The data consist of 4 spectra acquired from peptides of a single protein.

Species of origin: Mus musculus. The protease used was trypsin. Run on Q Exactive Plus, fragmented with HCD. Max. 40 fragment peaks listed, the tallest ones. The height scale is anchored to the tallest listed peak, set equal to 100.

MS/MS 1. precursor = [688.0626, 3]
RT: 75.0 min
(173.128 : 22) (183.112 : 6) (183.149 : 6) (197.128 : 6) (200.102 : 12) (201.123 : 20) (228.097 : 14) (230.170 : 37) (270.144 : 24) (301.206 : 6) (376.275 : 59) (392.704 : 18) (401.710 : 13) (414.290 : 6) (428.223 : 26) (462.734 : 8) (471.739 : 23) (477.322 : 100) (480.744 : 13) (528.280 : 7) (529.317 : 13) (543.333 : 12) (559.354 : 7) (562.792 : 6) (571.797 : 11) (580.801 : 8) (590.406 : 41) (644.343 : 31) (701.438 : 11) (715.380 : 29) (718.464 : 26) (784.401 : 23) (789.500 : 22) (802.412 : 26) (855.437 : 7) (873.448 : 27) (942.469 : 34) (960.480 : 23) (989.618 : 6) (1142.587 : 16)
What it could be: {"(tmt)-AIDDASASISLAQLTK(tmt)": "99%"}
Annotation:
int(SI-CO)	173.128
int(SI-H2O)	183.112
int(AQ)	200.102
int(SI)	201.123
tag ion	230.170
b1+	301.206
y1+	376.275
b2+	414.290
y2+	477.322
b3+	529.317
y3+	590.406
b4+	644.343
y4-NH3+	701.438
b5+	715.380
y4+	718.464
b6-H2O+	784.401
y5+	789.500
b6+	802.412
b7-H2O+	855.437
b7+	873.448
b8-H2O+	942.469
b8+	960.480
y7+	989.618
b10-H2O+	1142.587

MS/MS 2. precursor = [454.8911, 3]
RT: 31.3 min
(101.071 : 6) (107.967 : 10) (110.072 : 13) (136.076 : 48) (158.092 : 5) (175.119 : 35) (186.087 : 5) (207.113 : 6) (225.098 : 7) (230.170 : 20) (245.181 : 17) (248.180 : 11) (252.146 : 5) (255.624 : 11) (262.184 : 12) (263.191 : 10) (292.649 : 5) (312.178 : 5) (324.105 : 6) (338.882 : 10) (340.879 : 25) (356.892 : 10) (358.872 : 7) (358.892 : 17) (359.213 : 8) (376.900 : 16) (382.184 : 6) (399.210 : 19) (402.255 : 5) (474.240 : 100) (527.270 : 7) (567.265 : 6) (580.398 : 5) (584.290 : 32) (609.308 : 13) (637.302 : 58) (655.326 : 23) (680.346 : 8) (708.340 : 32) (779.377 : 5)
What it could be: {"(tmt)-EDYAAGQSHR": "99%"}
Annotation:
immonium Q	101.071
immonium H	110.072
immonium Y	136.076
y1-NH3+	158.092
y1+	175.119
int(GQ)	186.087
int(SH)	225.098
tag ion	230.170
y4-NH3++	255.624
y5++	292.649
y2+	312.178
b1+	359.213
y3-NH3+	382.184
y3+	399.210
b2+	474.240
y4+	527.270
y5-NH3+	567.265
y5+	584.290
a3+	609.308
b3+	637.302
y6+	655.326
a4+	680.346
b4+	708.340
b5+	779.377

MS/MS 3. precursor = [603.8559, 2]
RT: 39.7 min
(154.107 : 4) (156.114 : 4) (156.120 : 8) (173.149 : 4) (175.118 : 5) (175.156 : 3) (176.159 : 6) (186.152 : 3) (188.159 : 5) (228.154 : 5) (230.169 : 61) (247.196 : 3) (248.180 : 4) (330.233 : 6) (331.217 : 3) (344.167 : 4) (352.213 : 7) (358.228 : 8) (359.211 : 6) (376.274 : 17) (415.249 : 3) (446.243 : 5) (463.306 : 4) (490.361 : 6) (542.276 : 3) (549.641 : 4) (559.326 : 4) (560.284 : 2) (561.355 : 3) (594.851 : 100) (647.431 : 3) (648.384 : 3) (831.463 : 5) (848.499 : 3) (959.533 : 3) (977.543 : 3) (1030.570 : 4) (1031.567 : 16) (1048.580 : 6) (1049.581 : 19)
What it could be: {"(tmt)-ESLSGQK(tmt)": "98%"}
Annotation:
tag ion	230.169
a1+	331.217
b1+	359.211
y1+	376.274
b2+	446.243
b3+	559.326
y3+	561.355
precursor-H2O++	594.851
y4+	648.384
y6+	848.499

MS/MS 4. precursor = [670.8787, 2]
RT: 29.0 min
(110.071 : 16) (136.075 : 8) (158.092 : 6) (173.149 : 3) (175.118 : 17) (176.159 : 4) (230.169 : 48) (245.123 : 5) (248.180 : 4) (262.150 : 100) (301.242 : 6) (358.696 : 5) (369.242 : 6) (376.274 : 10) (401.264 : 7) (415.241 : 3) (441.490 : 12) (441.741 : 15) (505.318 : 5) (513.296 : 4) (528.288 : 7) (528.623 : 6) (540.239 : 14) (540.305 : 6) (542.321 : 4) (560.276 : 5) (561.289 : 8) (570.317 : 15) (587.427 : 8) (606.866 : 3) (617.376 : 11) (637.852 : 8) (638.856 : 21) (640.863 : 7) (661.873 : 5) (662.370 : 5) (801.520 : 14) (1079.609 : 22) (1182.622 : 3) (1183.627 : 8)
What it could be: {"(tmt)-K(tmt)VDYDSR": "90%"}
Annotation:
immonium Y	136.075
y1-NH3+	158.092
y1+	175.118
tag ion	230.169
y2-NH3+	245.123
y2+	262.150
y4+	540.239
b5++	540.305
b1+	587.427
precursor-H2O++	661.873
precursor-NH3++	662.370
b3+	801.520
b5+	1079.609

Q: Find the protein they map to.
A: E3 ubiquitin-protein ligase RBBP6 (Rbbp6, P97868).